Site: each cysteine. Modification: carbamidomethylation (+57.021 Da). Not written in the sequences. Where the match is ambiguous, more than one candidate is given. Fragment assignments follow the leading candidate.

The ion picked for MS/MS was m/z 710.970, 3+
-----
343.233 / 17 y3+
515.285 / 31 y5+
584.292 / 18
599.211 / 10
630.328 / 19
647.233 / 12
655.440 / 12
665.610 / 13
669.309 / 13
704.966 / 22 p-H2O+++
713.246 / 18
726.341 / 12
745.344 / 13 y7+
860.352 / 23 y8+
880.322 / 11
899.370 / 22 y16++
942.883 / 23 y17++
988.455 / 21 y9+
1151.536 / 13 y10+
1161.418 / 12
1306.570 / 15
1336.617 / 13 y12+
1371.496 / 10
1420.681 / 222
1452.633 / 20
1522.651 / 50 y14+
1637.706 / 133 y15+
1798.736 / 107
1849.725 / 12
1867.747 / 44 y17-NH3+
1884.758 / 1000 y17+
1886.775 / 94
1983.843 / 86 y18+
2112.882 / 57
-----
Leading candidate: FVSCDADNAYKDDN(+0.98)GDPVK
Probability: 0.95
PTMs: deamidation on N14 | Molecular formula: C89H131N23O36S | Calculated mass: 2129.8848 Da | Bonds covered: 12 of 18 | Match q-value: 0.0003 | Neutral mass: 2129.888 Da | Residues whose order the peaks leave open: A6-D7, N8-A9, D13-N14, G15-D16, P17-K19

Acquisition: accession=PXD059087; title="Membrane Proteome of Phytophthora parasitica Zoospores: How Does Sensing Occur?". Taxon: Phytophthora nicotianae. Sample conditions: material: zoospore flagella membrane fraction; time: zoospore stage; medium: V8 liquid medium, then 2% water agar for 7 days, zoospores released in water; extract: membrane-enriched (Mem-PER), SDS-PAGE gel band in-gel tryptic digest. The peptides result from digestion with trypsin. Measurements were performed with timsTOF Pro as the instrument.